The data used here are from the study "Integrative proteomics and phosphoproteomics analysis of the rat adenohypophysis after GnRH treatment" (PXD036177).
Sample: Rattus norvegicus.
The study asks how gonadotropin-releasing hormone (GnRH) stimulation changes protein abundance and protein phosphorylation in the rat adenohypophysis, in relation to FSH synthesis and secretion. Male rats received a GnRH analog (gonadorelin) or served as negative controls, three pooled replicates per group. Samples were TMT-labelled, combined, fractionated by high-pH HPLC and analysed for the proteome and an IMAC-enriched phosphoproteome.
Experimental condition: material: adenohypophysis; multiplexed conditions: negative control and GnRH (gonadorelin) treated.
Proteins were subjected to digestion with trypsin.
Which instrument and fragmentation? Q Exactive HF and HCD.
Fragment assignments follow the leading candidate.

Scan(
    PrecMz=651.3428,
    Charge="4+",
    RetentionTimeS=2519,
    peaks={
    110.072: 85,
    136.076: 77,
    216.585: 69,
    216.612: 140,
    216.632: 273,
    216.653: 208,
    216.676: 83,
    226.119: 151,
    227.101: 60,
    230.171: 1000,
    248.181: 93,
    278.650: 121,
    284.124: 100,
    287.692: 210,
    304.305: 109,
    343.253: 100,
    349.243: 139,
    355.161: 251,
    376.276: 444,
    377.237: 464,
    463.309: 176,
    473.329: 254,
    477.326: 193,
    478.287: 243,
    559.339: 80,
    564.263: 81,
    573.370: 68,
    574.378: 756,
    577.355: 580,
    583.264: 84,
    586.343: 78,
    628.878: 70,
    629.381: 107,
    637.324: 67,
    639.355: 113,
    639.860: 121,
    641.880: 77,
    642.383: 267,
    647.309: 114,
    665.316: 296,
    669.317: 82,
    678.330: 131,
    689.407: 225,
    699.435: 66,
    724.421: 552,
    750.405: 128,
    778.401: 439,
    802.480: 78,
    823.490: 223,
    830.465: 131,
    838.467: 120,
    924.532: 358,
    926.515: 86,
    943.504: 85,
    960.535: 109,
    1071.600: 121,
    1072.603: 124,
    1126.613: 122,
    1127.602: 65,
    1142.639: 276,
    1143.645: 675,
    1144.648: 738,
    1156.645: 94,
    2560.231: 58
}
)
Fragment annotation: {"whole tag": 230.171, "PEG internal": 284.124, "y(3)++": 287.692, "PQE internal": 355.161, "y(1)": 376.276, "y(2)": 477.326, "b(3)": 564.263, "y(3)": 574.378, "a(4)": 637.324, "b(4)-H2O": 647.309, "b(4)": 665.316, "y(4)": 689.407, "a(5)": 750.405, "b(5)": 778.401, "y(5)": 802.480, "y(16)-H2O++": 960.535, "y(8)": 1156.645}
Ranked matches:
#1 (+229.16)-SSC(+57.02)TLPEGANSLPQEIDPTK(+229.16), probability 0.90
Mods: a TMT 6/10/11-plex tag on the N-terminus, carbamidomethylation on C3 and a TMT 6/10/11-plex tag on K20
Chemical formula: C105[13C]8H186N26[15N]2O39S
Theoretical neutral mass: 2601.3362 Da
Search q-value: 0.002
Protein match: Transmembrane 9 superfamily member 4 (Tm9sf4, Q4KLL4)
Location: 226-245
Taxon: Rattus norvegicus
Precursor neutral mass: 2601.342 Da
Order not fixed by the main ion series: S1-C3, P6-L12, P13-E15